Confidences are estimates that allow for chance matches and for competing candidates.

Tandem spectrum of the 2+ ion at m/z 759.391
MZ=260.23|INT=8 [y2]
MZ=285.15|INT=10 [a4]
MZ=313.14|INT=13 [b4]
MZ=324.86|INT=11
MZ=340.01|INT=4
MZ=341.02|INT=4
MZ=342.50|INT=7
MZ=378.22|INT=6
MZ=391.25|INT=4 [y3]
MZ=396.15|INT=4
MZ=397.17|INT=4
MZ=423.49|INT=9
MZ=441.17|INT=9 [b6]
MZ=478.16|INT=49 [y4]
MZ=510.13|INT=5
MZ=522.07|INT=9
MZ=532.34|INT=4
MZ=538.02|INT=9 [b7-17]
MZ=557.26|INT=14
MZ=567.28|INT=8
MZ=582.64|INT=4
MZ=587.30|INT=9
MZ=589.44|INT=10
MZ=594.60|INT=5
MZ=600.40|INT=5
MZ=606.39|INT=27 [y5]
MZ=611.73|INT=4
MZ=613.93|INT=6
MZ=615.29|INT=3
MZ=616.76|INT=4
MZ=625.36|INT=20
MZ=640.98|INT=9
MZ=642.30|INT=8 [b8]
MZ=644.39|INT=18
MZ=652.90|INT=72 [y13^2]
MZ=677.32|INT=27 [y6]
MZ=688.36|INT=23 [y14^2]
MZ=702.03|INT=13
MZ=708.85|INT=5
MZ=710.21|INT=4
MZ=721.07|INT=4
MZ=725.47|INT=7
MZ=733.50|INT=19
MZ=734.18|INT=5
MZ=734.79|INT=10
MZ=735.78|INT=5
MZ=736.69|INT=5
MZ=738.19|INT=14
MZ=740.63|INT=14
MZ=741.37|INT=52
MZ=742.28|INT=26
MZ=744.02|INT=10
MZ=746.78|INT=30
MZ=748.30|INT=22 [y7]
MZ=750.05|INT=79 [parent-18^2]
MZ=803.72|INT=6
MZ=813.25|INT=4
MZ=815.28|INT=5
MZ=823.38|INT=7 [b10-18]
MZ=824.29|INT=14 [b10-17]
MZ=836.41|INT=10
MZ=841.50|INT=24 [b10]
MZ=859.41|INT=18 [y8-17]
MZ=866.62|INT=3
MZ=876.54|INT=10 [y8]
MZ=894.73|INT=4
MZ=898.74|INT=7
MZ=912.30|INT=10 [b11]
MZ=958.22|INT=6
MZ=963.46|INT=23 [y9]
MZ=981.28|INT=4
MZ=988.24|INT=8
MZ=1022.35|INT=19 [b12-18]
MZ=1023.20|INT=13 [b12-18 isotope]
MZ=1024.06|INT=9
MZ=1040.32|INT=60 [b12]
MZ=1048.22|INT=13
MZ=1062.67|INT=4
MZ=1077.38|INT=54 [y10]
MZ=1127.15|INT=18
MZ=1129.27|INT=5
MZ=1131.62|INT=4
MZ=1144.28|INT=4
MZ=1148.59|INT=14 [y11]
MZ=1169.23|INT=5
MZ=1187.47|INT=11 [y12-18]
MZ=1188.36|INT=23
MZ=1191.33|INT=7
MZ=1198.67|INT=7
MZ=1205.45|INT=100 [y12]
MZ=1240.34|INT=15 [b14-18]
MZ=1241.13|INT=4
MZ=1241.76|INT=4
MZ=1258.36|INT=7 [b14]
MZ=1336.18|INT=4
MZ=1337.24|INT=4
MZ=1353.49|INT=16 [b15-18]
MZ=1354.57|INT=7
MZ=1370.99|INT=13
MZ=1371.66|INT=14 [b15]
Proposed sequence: AAAVGANSQAAQSMLK
Est. probability: 99%
Modifications: none; Monoisotopic mass: 1516.7668 Da; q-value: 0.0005; Observed mass: 1516.767 Da; Order not shown by the fragments: none

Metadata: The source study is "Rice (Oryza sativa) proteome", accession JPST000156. Origin (species): Oryza sativa. Sample details: material: undifferentiated cultured cells; extract: tryptic digest; fraction: SCX fraction 1. Protein digestion was performed with trypsin. MS instrument: LTQ Orbitrap. Expect fragment mass errors of up to 0.5 m/z.